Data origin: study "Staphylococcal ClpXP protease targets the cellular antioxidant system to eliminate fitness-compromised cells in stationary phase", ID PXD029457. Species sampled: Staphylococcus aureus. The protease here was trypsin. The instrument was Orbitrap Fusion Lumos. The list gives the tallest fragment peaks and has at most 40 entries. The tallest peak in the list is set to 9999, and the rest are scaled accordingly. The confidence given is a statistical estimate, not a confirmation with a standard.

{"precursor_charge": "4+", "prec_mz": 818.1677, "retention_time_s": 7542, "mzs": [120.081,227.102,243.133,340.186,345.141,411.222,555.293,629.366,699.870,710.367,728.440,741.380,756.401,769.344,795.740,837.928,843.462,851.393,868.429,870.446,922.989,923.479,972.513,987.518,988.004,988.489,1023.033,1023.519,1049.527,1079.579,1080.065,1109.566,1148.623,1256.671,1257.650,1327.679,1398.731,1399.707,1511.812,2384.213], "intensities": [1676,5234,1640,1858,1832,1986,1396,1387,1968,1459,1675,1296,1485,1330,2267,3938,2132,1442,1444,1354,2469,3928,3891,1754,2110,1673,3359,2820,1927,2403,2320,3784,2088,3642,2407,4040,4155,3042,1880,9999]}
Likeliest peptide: SQELNQSVPEIAEK(ac)YIAAFHEDVGALNVR
Estimated confidence: highly likely
Mods: acetylation on K14
Elemental formula: C144H225N39O48
Theoretical neutral mass: 3268.6364 Da
Precursor mass error: +1.6 ppm
Share of listed intensity explained: 67%
Bonds covered: 15 of 28
Precursor neutral mass: 3268.642 Da
Order not fixed by the main ion series: S1-E3, L4-V8, P9-E10, A18-F19, G24-R29
Peak identities:
* 120.081 = F immonium
* 227.102 = internal PE
* 243.133 = internal EL
* 340.186 = internal PEI
* 345.141 = b3
* 411.222 = internal PEIA
* 555.293 = y10²⁺
* 629.366 = y6
* 699.870 = y13²⁺
* 728.440 = y7
* 756.401 = y14²⁺
* 769.344 = b7-H2O
* 837.928 = y15²⁺
* 843.462 = y8
* 868.429 = b8-H2O
* 922.989 = y16²⁺
* 972.513 = y9
* 987.518 = y17²⁺
* 1023.033 = y18²⁺
* 1079.579 = y19²⁺
* 1109.566 = y10
* 1327.679 = y12
* 1398.731 = y13
* 1511.812 = y14
* 2384.213 = y21